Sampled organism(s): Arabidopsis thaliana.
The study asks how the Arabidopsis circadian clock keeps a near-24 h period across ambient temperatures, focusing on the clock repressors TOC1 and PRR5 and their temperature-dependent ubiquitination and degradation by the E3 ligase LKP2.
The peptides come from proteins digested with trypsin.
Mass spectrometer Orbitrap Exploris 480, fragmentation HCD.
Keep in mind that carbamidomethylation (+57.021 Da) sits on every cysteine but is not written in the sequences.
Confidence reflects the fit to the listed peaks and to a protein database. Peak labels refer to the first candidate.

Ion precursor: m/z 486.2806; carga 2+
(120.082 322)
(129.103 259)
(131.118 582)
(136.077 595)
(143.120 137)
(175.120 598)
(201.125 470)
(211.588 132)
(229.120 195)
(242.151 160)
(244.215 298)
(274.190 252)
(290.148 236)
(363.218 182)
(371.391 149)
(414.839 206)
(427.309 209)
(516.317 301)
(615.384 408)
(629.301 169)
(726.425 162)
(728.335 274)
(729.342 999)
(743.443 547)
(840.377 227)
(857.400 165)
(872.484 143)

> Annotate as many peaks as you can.
175.120 → y1+
274.190 → y2+
516.317 → y4+
615.384 → y5+
743.443 → y6+
872.484 → y7+
229.120 → b2+
726.425 → y6-NH3+
363.218 → y6-H2O++
201.125 → a2+

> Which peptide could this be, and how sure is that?
VEQVLEVR
Confidence: high, 99%

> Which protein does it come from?
DNA-directed RNA polymerase subunit beta'' (rpoC2, P56764), residues 1144 to 1151.

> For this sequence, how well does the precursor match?
Against the calculated m/z of 486.2796, the error is +2.0 ppm.

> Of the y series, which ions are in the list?
y1, y2, y4, y5, y6 and y7.

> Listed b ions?
b2.